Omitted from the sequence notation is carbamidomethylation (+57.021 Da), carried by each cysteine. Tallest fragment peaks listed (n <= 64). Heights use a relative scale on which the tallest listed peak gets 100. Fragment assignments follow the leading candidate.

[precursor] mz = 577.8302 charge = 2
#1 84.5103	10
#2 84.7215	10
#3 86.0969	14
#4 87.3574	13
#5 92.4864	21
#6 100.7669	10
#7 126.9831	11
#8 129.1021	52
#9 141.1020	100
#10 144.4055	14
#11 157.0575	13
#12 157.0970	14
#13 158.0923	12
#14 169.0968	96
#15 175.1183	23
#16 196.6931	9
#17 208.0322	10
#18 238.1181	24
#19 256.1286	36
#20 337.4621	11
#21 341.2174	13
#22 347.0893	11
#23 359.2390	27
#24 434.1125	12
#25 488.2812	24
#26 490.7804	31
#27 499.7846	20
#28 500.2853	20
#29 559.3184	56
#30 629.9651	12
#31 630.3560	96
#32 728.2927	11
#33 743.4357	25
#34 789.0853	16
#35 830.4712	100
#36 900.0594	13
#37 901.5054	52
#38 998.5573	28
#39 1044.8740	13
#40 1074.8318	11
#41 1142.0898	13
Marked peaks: y1 +R at 175.1183, y3 +AL at 359.2390, y4 +E at 488.2812, y5 +A at 559.3184, y6 +A at 630.3560, y7 +L at 743.4357, y8 +S at 830.4712, y9 +A at 901.5054, y10 +P at 998.5573, y10^2 at 499.7846, b2 +GV at 157.0970, y1-NH3 at 158.0923, y10-H2O^2 at 490.7804, a2 at 129.1021, internal-PA-CO at 141.1020, internal-PA at 169.0968, internal-PAS-H2O at 238.1181, internal-PAS at 256.1286, immonium L/I at 86.0969, y10^2 isotope at 500.2853
Candidate: GVPASLAAEALR, probability 0.99
Modified residues: none
Cleavages seen: 9 of 11
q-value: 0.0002
Source protein: Dimethylarginine dimethylaminohydrolase 1 (DDAH1, A0A671Y2H0)
Neutral mass: 1153.646 Da

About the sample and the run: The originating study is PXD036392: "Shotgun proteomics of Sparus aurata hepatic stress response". The sample material stems from Sparus aurata. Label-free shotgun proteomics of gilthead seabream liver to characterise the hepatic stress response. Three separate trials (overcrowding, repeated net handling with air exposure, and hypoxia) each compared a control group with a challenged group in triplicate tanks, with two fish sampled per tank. Recorded for this sample: material: liver; trial: hypoxia; time: 48 h. Digestion of the proteins employed trypsin. Mass spectrometer: Q Exactive.